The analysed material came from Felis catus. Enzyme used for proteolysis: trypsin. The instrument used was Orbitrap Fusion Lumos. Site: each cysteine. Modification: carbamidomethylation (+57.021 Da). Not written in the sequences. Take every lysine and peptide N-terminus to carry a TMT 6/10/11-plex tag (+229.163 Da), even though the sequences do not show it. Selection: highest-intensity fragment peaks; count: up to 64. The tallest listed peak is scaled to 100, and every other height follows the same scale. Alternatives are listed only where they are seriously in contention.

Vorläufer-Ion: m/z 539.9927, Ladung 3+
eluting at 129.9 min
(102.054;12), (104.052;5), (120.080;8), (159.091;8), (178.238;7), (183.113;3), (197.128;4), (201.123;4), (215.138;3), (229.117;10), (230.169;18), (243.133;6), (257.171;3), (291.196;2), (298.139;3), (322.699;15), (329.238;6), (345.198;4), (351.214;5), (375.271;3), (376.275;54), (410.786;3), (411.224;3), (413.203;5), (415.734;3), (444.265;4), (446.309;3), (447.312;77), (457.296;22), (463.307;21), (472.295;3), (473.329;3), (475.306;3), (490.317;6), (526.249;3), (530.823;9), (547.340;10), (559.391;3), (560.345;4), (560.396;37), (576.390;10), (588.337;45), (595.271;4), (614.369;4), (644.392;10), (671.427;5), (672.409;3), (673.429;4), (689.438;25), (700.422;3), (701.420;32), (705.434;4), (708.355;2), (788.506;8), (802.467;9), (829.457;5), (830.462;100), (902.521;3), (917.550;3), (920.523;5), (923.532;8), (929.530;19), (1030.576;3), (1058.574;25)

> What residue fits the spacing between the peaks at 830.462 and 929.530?
Gap 99.068: valine (V), residue mass 99.068.

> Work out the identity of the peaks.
{"y1 +K": 376.275, "y2 +A": 447.312, "y3 +L": 560.396, "y4 +E": 689.438, "y5 +V": 788.506, "y6 +E": 917.550, "b1 +V": 329.238, "b2 +Q": 457.296, "b3 +M": 588.337, "b4 +L": 701.420, "b5 +E": 830.462, "b6 +V": 929.530, "b7 +E": 1058.574, "y4-H2O": 671.427, "y4-NH3": 672.409, "a3": 560.345, "a4": 673.429, "a5": 802.467, "a7": 1030.576, "internal EV-CO": 201.123, "internal LE-CO": 215.138, "internal EV": 229.117, "internal LE": 243.133, "E immonium": 102.054, "M immonium": 104.052, "cleaved tag": 230.169}

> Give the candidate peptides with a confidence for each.
VQMLEVELAK
Confidence: 0.99